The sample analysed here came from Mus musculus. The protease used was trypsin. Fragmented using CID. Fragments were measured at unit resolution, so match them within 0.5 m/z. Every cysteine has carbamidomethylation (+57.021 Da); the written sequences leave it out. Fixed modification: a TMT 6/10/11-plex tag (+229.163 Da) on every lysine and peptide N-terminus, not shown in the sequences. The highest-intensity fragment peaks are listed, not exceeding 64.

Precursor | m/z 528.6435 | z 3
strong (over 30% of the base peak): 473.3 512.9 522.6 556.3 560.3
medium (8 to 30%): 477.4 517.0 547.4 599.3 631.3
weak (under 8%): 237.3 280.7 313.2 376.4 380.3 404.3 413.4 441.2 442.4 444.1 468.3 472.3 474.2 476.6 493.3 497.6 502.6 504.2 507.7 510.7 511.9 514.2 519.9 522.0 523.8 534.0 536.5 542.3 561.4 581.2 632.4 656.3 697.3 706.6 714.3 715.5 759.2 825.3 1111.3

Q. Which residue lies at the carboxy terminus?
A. K, that is, lysine.

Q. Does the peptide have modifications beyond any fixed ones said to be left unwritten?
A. No, nothing to report.

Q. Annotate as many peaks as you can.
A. 376.4: y1, 473.3: y2, 237.3: y2^2, 560.3: y3, 280.7: y3^2, 631.3: y4, 380.3: y5^2, 536.5: y8^2, 825.3: b6, 477.4: b7^2, 512.9: b8^2, 556.3: b9^2, 542.3: y3-18, 547.4: b9-18^2, 522.6: precursor-18^3, 474.2: y2 13C, 561.4: y3 13C, 632.4: y4 13C

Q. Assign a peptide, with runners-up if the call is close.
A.
1. SPVPSQQASPK, almost certain

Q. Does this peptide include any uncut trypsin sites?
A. None present.

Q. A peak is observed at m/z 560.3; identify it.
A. Ion: y3. m/z: 560.3. Corresponds to the last 3 residues (SPK), charge 1+.

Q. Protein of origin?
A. Protein piccolo (Pclo, Q9QYX7), residues 617 to 627.